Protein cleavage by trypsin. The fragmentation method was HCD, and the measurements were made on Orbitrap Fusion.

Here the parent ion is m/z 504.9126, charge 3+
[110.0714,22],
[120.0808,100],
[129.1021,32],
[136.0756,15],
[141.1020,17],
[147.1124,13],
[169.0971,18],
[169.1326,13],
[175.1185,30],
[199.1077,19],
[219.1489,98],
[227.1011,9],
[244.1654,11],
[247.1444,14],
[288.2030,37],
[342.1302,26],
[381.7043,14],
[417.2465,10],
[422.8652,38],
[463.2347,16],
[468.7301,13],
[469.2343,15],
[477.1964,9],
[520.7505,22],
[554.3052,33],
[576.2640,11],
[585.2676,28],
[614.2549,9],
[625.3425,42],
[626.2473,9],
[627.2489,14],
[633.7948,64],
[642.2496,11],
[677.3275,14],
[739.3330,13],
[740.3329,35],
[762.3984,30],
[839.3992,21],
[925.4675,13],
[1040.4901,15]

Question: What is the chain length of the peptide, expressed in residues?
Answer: It contains 12 residues.

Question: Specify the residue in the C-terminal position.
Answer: Arginine [R].

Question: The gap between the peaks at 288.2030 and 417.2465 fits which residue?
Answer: gap=129.0435; residue=glutamate (E); residue mass=129.0426

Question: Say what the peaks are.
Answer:
| m/z | ion |
|---|---|
| 175.1185 | y1 +R |
| 288.2030 | y2 +I |
| 417.2465 | y3 +E |
| 554.3052 | y4 +H |
| 625.3425 | y5 +A |
| 762.3984 | y6 +H |
| 381.7043 | y6^2 |
| 925.4675 | y7 +Y |
| 463.2347 | y7^2 |
| 1040.4901 | y8 +D |
| 520.7505 | y8^2 |
| 585.2676 | y9^2 +E |
| 633.7948 | y10^2 +P |
| 422.8652 | y10^3 |
| 247.1444 | b2 +FV |
| 576.2640 | y9-18^2 |
| 219.1489 | a2 |
| 199.1077 | PE-28 internal |
| 227.1011 | PE internal |
| 342.1302 | PED internal |
| 642.2496 | PEDYH internal |
| 110.0714 | Imm-H |
| 120.0808 | Imm-F |
| 136.0756 | Imm-Y |

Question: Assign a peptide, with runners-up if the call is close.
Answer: FVPEDYHAHEIR
Certainty: very high